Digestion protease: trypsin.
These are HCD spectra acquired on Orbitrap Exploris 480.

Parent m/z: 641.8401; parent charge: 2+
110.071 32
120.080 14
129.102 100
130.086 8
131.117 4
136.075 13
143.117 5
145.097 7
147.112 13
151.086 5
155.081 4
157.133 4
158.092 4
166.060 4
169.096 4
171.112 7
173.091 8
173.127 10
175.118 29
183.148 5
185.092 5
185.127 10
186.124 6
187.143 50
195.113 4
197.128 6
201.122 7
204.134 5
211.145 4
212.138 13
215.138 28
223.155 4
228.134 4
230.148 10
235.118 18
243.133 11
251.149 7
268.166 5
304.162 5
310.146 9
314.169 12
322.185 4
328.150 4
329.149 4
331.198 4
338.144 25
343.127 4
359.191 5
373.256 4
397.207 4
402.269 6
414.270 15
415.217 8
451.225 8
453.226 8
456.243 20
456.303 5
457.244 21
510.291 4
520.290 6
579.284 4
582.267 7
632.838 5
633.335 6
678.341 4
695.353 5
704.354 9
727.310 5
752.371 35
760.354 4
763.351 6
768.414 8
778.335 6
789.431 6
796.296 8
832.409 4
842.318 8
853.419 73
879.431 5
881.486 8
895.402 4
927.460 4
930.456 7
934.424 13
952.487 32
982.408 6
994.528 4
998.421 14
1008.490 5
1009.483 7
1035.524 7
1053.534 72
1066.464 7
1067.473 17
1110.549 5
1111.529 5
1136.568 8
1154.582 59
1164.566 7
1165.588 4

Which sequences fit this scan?
#1 KTTVTGIEMFR 0.99

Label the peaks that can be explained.
Imm-F: 120.080
y1-NH3: 158.092
y1: 175.118
b2-H2O: 212.138
b2: 230.148
b3-NH3: 314.169
y2: 322.185
b3: 331.198
int. TVTG: 359.191
y3: 453.226
y4: 582.267
precursor-H2O^2: 632.838
precursor-H2O^2 isotope: 633.335
y5: 695.353
y6: 752.371
y7: 853.419
y8: 952.487
y9-H2O: 1035.524
y9: 1053.534
y10-H2O: 1136.568
y10: 1154.582

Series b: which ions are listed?
b2 and b3.

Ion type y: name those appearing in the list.
y1, y2, y3, y4, y5, y6, y7, y8, y9 and y10.